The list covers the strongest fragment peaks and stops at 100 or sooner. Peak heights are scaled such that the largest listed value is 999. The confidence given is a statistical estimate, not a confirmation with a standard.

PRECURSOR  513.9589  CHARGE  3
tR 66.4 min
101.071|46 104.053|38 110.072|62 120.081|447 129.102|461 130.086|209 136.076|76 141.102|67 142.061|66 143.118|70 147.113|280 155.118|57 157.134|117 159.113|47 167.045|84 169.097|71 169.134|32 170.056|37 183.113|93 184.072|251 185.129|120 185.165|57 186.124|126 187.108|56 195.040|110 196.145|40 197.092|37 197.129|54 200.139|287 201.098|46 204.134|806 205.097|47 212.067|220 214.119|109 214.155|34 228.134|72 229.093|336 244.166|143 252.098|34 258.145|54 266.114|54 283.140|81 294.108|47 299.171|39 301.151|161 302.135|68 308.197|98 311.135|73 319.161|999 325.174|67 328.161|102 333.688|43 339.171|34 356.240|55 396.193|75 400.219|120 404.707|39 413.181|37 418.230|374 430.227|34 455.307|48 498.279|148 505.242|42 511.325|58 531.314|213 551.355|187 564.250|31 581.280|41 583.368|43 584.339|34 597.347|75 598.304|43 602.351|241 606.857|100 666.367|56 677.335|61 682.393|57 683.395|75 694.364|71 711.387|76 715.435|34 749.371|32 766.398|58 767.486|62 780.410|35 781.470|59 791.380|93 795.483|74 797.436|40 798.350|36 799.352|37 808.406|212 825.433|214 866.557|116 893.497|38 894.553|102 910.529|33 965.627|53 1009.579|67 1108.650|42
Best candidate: NNVGRGINIALVN[Deamidated]GK
Assignment confidence: 0.99
Alternative assignments: none in contention
Modifications: deamidation on N13; Theoretical neutral mass: 1538.8529 Da; Precursor mass error: +1.3 ppm; Explained intensity: 59%; Residues the ladder does not order: G4-G6
Ions assigned: 129.102 = y1-H2O, 130.086 = y1-NH3, 147.113 = y1, 157.134 = IA-CO internal, 185.129 = IA internal, 186.124 = y2-H2O, 187.108 = y2-NH3, 200.139 = IN-CO internal, 201.098 = a2, 204.134 = y2, 212.067 = b2-NH3, 214.119 = NV internal, 228.134 = IN internal, 229.093 = b2, 299.171 = NIA internal, 301.151 = y3-H2O, 302.135 = y3-NH3, 311.135 = b3-NH3, 319.161 = y3, 328.161 = b3, 400.219 = y4-H2O, 404.707 = b8-NH3++, 418.230 = y4, 531.314 = y5, 581.280 = b6-NH3, 598.304 = b6, 602.351 = y6, 606.857 = y12++, 683.395 = a7, 694.364 = b7-NH3, 711.387 = b7, 715.435 = y7, 797.436 = a8, 808.406 = b8-NH3, 825.433 = b8

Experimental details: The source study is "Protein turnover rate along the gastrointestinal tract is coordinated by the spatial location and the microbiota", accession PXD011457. Species sampled: Mus musculus. Recorded for this sample: fraction: SAX fraction pH 11. Protein digestion was performed with trypsin. Fragmentation type: HCD.